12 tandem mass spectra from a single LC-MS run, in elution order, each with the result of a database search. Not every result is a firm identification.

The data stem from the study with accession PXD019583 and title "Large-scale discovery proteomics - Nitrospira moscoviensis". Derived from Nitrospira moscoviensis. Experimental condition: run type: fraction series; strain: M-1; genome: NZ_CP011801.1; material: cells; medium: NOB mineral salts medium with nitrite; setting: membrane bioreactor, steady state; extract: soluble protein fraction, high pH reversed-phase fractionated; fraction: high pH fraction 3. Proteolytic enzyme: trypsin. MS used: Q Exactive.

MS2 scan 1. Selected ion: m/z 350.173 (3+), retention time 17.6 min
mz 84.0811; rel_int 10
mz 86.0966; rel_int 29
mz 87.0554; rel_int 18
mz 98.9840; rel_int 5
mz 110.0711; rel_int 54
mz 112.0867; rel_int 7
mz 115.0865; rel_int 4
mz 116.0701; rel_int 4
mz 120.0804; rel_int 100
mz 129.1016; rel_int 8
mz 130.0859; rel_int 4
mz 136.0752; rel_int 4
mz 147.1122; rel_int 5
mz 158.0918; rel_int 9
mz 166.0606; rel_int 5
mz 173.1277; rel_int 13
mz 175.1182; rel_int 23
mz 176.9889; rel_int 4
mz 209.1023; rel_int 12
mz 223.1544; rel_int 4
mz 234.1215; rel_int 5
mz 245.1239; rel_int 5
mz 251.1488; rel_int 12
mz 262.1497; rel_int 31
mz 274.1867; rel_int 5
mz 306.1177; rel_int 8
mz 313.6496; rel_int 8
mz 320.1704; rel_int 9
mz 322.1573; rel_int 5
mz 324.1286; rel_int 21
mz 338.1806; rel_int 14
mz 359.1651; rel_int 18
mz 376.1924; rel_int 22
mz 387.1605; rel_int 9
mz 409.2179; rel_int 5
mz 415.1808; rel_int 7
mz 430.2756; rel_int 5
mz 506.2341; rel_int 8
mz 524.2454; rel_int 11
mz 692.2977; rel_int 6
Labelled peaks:
- 175.1182: y1+
- 262.1497: y2+
- 376.1924: y3+
- 338.1806: b3+
- 409.2179: b4+
- 524.2454: b5+
- 158.0918: y1-NH3+
- 245.1239: y2-NH3+
- 359.1651: y3-NH3+
- 692.2977: y6-NH3+
- 415.1808: y7-NH3++
- 320.1704: b3-H2O+
- 506.2341: b5-H2O+
- 173.1277: a2+
- 209.1023: internal HA
- 223.1544: internal LH-CO
- 251.1488: internal LH
- 324.1286: internal HAD
- 86.0966: imm. L/I
- 87.0554: imm. N
- 110.0711: imm. H
- 112.0867: imm. R-NH3
- 120.0804: imm. F
Possible identities: {"SLHADFNSR isolated at M+2": "99%"}
Organism: Nitrospira moscoviensis

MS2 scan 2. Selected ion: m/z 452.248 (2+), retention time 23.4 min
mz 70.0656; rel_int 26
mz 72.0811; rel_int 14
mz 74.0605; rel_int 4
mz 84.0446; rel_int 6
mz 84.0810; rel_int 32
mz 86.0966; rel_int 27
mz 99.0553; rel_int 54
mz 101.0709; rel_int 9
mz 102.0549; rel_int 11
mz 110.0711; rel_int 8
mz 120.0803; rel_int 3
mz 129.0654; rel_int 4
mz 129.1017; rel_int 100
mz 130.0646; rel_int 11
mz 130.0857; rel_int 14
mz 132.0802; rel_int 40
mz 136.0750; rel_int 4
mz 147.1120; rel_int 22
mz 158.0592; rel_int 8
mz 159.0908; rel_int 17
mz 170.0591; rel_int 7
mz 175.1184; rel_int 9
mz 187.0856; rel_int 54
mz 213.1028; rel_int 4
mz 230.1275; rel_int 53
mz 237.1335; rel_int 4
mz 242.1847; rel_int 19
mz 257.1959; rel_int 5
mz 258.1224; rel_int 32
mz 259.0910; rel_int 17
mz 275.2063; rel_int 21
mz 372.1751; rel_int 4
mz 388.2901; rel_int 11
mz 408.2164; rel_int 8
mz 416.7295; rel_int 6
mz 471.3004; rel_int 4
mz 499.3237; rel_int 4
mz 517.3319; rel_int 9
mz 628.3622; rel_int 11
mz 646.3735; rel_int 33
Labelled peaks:
- 147.1120: y1+
- 275.2063: y2+
- 388.2901: y3+
- 517.3319: y4+
- 646.3735: y5+
- 416.7295: y6++
- 258.1224: b2+
- 129.1017: y1-H2O+
- 130.0857: y1-NH3+
- 257.1959: y2-H2O+
- 499.3237: y4-H2O+
- 628.3622: y5-H2O+
- 408.2164: y6-NH3++
- 230.1275: a2+
- 372.1751: internal EEL
- 84.0446: imm. E-H2O
- 84.0810: imm. K-NH3
- 86.0966: imm. L/I
- 102.0549: imm. E
- 159.0908: imm. W
Possible identities: {"AWEELKK": "99%"}
Organism: Nitrospira moscoviensis | Specificity: one end was not made by the enzyme

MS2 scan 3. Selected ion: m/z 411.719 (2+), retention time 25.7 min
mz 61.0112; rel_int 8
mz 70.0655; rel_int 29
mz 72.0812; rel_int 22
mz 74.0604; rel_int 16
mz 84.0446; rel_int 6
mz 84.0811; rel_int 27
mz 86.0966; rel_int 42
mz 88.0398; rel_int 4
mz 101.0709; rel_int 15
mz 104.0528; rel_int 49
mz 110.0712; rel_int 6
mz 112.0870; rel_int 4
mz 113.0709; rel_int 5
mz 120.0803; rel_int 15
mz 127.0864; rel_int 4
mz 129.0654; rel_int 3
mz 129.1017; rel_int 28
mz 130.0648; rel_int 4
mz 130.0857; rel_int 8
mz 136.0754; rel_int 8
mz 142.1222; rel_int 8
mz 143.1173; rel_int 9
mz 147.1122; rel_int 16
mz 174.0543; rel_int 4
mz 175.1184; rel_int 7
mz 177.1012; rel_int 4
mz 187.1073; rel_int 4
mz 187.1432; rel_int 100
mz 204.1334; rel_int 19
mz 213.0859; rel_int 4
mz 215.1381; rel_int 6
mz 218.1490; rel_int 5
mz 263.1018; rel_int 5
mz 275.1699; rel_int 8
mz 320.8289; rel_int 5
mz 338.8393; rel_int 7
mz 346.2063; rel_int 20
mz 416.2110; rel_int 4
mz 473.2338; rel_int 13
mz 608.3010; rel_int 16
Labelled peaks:
- 147.1122: y1+
- 218.1490: y2+
- 275.1699: y3+
- 346.2063: y4+
- 608.3010: y6+
- 215.1381: b2+
- 129.1017: y1-H2O+
- 130.0857: y1-NH3+
- 74.0604: a1+
- 187.1432: a2+
- 101.0709: internal AG-CO
- 129.0654: internal AG
- 263.1018: internal FD
- 84.0811: imm. K-NH3
- 86.0966: imm. L/I
- 88.0398: imm. D
- 120.0803: imm. F
Possible identities: {"TIFDAGAK": "99%"}
Specificity: one end was not made by the enzyme

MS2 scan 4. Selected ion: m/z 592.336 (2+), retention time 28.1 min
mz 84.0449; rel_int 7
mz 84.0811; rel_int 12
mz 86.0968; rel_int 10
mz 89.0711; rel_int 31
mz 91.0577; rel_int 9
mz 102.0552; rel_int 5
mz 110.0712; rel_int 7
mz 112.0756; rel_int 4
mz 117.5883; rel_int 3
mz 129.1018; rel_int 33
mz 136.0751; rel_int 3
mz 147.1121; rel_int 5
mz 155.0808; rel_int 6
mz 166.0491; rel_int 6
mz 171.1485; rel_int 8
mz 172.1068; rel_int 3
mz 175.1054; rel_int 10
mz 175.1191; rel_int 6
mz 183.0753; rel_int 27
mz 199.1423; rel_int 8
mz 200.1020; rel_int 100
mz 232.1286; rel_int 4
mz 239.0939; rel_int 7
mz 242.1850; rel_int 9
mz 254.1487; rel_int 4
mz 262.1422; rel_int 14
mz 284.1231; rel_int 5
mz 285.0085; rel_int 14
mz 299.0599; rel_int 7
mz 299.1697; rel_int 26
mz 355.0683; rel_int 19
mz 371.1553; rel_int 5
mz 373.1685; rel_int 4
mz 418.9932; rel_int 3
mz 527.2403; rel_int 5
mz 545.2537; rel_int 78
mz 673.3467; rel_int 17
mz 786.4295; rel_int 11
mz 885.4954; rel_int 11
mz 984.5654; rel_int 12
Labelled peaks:
- 147.1121: y1+
- 545.2537: y5+
- 673.3467: y6+
- 786.4295: y7+
- 885.4954: y8+
- 984.5654: y9+
- 200.1020: b2+
- 299.1697: b3+
- 129.1018: y1-H2O+
- 373.1685: y3-H2O+
- 527.2403: y5-H2O+
- 183.0753: b2-NH3+
- 172.1068: a2+
- 155.0808: internal PG
- 171.1485: internal VV-CO
- 199.1423: internal VV
- 242.1850: internal LK
- 284.1231: internal PGE
- 84.0449: imm. E-H2O
- 84.0811: imm. K-NH3
- 86.0968: imm. L/I
- 102.0552: imm. E
Possible identities: {"AQVVLKPGES(fo)K": "90%"}
Organism: Nitrospira moscoviensis

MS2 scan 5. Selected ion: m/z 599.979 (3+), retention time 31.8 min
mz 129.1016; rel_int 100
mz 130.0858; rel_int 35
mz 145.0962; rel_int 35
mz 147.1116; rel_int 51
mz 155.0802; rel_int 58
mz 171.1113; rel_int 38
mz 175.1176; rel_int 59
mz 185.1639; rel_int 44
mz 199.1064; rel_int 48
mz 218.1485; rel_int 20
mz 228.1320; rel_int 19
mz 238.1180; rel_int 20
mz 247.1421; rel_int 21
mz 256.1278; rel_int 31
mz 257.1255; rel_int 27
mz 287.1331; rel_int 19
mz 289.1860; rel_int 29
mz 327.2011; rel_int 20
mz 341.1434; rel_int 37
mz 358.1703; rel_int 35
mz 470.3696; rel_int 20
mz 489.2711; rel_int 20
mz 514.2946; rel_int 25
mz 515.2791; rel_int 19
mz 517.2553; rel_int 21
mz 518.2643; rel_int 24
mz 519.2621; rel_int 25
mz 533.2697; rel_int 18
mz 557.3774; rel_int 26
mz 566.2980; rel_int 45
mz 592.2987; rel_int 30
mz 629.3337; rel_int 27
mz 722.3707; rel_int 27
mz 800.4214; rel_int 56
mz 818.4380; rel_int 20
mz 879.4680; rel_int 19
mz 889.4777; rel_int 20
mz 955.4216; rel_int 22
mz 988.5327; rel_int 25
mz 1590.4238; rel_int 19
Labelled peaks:
- 147.1116: y1+
- 218.1485: y2+
- 289.1860: y3+
- 145.0962: y3++
- 514.2946: y5+
- 879.4680: y8+
- 722.3707: y13++
- 800.4214: y15++
- 566.2980: y16+++
- 199.1064: b2+
- 256.1278: b3+
- 129.1016: y1-H2O+
- 130.0858: y1-NH3+
- 238.1180: b3-H2O+
- 171.1113: a2+
- 228.1320: a3+
- 341.1434: internal N(deam)PQ
Possible identities: {"TPGVGEHQLHIN(deam)PQAAK": "60%", "TPGVGEHQLHINPQ(deam)AAK": "25%"}
Same sequence; the site is what is uncertain.

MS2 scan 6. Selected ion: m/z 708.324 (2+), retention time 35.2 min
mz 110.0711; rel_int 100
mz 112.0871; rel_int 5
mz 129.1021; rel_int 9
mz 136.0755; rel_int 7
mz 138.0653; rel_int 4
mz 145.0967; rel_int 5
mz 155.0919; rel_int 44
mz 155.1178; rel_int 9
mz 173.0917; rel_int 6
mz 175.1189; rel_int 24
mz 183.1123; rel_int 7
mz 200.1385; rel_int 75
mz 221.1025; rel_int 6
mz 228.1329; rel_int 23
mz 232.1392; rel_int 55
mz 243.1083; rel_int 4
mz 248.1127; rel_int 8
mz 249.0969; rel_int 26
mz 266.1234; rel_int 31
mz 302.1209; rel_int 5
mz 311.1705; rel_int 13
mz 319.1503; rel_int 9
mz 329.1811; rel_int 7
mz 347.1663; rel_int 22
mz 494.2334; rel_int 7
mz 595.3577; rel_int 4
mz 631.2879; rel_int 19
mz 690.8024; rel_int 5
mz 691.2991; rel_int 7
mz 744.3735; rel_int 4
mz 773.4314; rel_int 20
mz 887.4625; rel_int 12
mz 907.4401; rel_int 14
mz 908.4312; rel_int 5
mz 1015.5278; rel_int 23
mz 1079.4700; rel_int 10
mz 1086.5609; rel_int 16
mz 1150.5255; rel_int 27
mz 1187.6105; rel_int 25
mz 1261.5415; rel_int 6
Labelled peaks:
- 175.1189: y1+
- 232.1392: y2+
- 347.1663: y3+
- 494.2334: y4+
- 631.2879: y5+
- 744.3735: y6+
- 907.4401: y7+
- 1079.4700: y9+
- 1150.5255: y10+
- 266.1234: b2+
- 1261.5415: y11-NH3+
- 248.1127: b2-H2O+
- 249.0969: b2-NH3+
- 319.1503: b3-H2O+
- 110.0711: imm. H
- 112.0871: imm. R-NH3
- 136.0755: imm. Y
Possible identities: {"HQAGDYIHFN(deam)GR": "99%"}
Organism: Nitrospira moscoviensis

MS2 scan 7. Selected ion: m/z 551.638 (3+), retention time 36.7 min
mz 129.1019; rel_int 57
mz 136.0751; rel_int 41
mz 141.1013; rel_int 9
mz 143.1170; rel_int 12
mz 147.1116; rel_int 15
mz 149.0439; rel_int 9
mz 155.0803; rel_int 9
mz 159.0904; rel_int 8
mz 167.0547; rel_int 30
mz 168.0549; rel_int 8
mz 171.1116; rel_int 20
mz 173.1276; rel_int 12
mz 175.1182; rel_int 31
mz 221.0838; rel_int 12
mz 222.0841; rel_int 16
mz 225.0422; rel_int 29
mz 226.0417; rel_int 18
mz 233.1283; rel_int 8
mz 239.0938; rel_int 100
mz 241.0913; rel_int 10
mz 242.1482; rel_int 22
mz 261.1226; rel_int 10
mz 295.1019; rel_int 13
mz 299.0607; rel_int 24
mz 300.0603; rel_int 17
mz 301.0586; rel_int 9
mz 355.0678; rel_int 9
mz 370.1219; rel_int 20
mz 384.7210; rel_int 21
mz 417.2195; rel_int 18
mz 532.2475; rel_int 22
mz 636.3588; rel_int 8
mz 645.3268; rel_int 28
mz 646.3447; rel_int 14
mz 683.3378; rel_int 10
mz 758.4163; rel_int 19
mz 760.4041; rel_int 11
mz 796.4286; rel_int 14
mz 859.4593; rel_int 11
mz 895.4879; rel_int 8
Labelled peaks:
- 175.1182: y1+
- 417.2195: y3+
- 532.2475: y4+
- 645.3268: y5+
- 758.4163: y6+
- 683.3378: b6+
- 796.4286: b7+
- 895.4879: b8+
Possible identities: {"KRPEDGIVLIDQNR": "99%"}
Specificity: one end was not made by the enzyme

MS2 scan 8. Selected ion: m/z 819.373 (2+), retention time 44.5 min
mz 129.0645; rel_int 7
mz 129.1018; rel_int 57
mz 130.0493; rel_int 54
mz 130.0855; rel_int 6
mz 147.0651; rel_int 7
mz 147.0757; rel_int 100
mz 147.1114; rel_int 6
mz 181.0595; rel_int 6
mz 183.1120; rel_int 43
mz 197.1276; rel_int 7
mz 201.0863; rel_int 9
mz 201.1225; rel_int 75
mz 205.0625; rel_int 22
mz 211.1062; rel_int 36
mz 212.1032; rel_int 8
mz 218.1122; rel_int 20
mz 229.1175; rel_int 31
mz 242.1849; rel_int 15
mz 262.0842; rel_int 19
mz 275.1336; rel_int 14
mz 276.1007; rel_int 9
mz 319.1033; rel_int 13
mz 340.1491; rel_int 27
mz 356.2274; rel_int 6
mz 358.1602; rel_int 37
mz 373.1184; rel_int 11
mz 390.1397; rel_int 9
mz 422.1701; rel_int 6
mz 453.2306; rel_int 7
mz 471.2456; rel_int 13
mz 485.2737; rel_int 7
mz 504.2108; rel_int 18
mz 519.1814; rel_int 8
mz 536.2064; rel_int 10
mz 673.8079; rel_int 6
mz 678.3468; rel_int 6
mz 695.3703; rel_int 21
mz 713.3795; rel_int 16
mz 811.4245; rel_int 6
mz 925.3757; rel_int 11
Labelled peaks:
- 147.0757: y1+
- 218.1122: y2+
- 275.1336: y3+
- 422.1701: y4+
- 536.2064: y5+
- 925.3757: y8+
- 229.1175: b2+
- 358.1602: b3+
- 471.2456: b4+
- 713.3795: b6+
- 129.0645: y1-H2O+
- 130.0493: y1-NH3+
- 201.0863: y2-NH3+
- 519.1814: y5-NH3+
- 211.1062: b2-H2O+
- 340.1491: b3-H2O+
- 453.2306: b4-H2O+
- 695.3703: b6-H2O+
- 201.1225: a2+
- 205.0625: internal M(ox)G
- 212.1032: internal NP
- 242.1849: internal LK
- 262.0842: internal NM(ox)
- 276.1007: internal M(ox)GA
- 319.1033: internal NM(ox)G
- 356.2274: internal LKN
- 390.1397: internal NM(ox)GA
- 504.2108: internal NPYE
Possible identities: {"EVELKNPYENM(ox)GAQ": "99%"}
Organism: Nitrospira moscoviensis | Specificity: one end was not made by the enzyme

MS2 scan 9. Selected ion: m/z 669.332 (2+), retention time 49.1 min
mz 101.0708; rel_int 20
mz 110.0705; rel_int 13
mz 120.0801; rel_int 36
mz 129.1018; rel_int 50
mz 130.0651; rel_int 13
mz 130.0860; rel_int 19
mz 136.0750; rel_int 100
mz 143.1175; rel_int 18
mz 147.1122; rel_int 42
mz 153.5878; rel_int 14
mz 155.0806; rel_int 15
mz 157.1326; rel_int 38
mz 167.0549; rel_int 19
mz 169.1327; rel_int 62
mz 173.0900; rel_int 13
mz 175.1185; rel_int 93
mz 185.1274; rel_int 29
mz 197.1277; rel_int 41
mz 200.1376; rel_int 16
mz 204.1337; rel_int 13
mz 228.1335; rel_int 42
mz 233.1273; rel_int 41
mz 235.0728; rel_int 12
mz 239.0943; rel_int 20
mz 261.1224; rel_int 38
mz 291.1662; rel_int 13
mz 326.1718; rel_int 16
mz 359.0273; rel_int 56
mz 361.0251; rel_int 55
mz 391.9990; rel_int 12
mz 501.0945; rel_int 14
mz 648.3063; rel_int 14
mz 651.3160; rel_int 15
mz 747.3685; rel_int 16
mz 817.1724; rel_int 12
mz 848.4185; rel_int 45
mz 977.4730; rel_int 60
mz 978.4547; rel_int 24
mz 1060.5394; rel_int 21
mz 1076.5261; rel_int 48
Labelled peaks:
- 175.1185: y1+
- 648.3063: y5+
- 747.3685: y6+
- 848.4185: y7+
- 977.4730: y8+
- 1076.5261: y9+
- 261.1224: b2+
- 233.1273: a2+
- 101.0708: imm. Q
- 136.0750: imm. Y
Possible identities: {"YPVETVQVMDR isolated at M+1": "99%"}
Organism: Nitrospira moscoviensis

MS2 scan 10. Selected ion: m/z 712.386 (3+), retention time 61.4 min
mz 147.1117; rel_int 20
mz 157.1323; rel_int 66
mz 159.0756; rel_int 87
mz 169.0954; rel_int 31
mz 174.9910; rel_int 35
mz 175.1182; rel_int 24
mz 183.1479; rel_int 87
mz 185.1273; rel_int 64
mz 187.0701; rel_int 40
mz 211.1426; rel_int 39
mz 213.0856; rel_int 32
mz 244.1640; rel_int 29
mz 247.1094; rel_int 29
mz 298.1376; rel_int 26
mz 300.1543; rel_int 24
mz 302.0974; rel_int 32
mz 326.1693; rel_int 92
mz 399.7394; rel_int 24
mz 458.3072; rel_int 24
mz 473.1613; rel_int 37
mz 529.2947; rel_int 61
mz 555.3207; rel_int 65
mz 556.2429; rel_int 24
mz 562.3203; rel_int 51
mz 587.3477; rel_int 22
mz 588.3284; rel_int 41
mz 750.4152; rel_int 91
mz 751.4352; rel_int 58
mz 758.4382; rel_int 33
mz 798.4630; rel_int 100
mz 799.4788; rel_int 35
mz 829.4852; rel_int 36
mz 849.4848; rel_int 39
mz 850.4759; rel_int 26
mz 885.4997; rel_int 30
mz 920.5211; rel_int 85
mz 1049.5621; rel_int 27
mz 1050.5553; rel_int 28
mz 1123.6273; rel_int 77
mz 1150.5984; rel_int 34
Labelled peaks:
- 147.1117: y1+
- 588.3284: y5+
- 758.4382: y7+
- 829.4852: y8+
- 185.1273: b2+
- 555.3207: b6+
- 751.4352: b8+
- 157.1323: a2+
- 298.1376: internal PAE
- 300.1543: internal AVE
Possible identities: {"ALAGKNPVPAEEQAAVEALQK isolated at M+1": "90%"}
Organism: Nitrospira moscoviensis

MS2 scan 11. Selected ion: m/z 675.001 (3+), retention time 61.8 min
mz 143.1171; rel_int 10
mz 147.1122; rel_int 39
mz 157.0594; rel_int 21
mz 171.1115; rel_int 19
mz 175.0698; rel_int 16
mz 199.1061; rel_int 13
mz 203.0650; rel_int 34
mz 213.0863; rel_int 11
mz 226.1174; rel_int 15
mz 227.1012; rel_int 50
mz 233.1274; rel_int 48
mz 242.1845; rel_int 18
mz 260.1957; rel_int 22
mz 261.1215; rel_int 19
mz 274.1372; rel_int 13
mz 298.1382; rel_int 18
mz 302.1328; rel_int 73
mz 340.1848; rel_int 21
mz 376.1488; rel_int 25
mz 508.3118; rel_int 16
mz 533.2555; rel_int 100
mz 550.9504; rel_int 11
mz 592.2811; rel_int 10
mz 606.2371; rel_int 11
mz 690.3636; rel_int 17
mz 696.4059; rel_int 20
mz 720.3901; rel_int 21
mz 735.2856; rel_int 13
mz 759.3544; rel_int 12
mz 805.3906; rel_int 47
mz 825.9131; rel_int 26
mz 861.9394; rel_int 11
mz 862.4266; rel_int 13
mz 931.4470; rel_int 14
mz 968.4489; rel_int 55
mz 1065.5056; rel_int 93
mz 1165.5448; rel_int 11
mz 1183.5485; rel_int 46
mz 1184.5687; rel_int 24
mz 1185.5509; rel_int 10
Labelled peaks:
- 147.1122: y1+
- 260.1957: y2+
- 508.3118: y4+
- 720.3901: y6+
- 1183.5485: y11+
- 592.2811: y11++
- 825.9131: y15++
- 203.0650: b2+
- 302.1328: b3+
- 242.1845: y2-H2O+
- 1165.5448: y11-H2O+
- 175.0698: a2+
- 274.1372: a3+
- 298.1382: internal APE
- 340.1848: internal PEI
Possible identities: {"SDVAPEIKPGDTAPDFTLK plus a sodium ion in place of a proton (+21.982 Da), site not determined": "40%", "something unlisted": "60%"}

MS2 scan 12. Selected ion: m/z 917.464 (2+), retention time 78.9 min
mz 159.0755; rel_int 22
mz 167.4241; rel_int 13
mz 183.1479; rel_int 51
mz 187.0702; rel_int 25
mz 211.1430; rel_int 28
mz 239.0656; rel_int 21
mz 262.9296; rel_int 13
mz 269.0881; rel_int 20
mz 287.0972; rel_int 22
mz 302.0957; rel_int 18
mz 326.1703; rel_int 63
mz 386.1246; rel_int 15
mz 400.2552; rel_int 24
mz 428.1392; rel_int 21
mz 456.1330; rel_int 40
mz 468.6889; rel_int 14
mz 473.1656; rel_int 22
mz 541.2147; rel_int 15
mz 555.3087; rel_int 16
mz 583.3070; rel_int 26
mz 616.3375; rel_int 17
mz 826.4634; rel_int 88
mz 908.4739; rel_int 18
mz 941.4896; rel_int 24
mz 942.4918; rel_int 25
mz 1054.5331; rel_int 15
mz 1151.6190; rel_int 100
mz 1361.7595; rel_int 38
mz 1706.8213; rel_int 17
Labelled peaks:
- 400.2552: y3+
- 616.3375: y5+
- 826.4634: y7+
- 941.4896: y8+
- 1151.6190: y10+
- 1361.7595: y12+
- 187.0702: b2+
- 302.0957: b3+
- 473.1656: b5+
- 456.1330: b5-NH3+
- 159.0755: a2+
- 908.4739: parent-H2O++
- 183.1479: internal PL-CO
- 211.1430: internal PL
- 287.0972: internal DGN
- 326.1703: internal PID
- 583.3070: internal PLTDK(fo)
- 942.4918: y8+ M+1
Possible identities: {"DADGNPLPIDPLTDK(fo)PK": "85%", "something unlisted": "15%"}
Organism: Nitrospira moscoviensis